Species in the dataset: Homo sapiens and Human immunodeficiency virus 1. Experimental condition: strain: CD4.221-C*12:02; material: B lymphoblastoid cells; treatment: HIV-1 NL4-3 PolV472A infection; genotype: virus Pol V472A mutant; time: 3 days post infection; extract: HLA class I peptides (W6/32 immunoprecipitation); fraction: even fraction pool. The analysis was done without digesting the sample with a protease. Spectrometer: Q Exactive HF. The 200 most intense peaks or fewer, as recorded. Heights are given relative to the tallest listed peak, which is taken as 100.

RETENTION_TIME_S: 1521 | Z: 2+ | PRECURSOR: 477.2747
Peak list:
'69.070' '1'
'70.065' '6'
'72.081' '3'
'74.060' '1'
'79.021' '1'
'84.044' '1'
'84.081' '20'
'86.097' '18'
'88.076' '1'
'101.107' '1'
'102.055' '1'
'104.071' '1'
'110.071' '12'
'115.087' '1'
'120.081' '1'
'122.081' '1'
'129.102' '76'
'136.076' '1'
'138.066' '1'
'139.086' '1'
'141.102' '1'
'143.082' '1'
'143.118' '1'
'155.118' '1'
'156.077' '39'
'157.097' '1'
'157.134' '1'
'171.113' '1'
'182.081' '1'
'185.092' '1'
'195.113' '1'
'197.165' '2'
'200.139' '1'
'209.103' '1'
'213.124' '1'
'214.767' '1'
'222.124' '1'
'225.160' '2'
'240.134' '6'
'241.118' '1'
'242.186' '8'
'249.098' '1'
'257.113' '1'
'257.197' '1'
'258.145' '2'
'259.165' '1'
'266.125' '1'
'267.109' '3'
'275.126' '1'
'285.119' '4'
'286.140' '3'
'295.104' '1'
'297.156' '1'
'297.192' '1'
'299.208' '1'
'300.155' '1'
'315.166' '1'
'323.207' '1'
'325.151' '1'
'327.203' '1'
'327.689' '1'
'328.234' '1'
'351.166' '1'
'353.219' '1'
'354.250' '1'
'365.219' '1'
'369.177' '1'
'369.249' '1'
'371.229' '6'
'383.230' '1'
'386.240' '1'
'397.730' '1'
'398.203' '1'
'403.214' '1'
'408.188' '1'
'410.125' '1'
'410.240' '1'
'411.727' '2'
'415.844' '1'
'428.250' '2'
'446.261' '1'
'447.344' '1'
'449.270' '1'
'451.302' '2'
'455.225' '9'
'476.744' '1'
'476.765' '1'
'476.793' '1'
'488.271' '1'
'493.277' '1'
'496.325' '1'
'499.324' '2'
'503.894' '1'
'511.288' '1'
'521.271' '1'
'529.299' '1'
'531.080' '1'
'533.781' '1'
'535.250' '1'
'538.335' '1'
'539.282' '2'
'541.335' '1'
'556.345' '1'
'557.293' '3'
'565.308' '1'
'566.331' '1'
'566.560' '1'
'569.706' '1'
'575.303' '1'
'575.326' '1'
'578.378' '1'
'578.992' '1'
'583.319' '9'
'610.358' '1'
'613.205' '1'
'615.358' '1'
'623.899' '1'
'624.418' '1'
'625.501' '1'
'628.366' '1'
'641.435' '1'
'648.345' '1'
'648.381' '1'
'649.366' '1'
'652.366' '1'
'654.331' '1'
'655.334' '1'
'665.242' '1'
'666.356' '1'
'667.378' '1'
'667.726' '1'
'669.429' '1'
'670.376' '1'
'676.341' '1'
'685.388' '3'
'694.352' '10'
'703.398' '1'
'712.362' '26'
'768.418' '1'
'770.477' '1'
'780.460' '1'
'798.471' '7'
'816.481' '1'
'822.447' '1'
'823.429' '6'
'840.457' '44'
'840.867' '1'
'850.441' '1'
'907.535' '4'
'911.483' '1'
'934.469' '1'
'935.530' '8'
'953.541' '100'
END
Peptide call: IKEKGLEH
Est. probability: 0.99
Theoretical neutral mass: 952.5342 Da
Share of listed intensity explained: 69%
Backbone bonds with an ion: 7 of 7
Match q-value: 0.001
From protein: Transcription and mRNA export factor ENY2 (ENY2, Q9NPA8)
Position in protein: 54-61
Observed mass: 952.535 Da
Residues whose order the peaks leave open: none
Peak annotations: 84.04 E-18 immonium, 84.08 K-17 immonium, 86.10 L/I immonium, 101.11 K immonium, 102.06 E immonium, 110.07 H immonium, 138.07 y1-18, 143.12 internal GL-28, 156.08 y1, 171.11 internal GL, 225.16 b2-17, 240.13 internal KE-18, 242.19 b2, 258.15 internal KE, 267.11 y2-18, 285.12 y2, 297.16 internal EKG-18, 299.21 internal KGL, 300.16 internal GLE, 315.17 internal EKG, 353.22 b3-18, 371.23 b3, 386.24 internal KEK, 398.20 y3, 411.73 y7-18^2, 428.25 internal EKGL, 455.23 y4, 499.32 b4, 538.34 b5-18, 556.35 b5, 565.31 y5-18, 583.32 y5, 641.44 a6, 669.43 b6, 694.35 y6-18, 712.36 y6, 770.48 a7, 780.46 b7-18, 798.47 b7, 822.45 y7-18, 823.43 y7-17, 840.46 y7, 953.54 p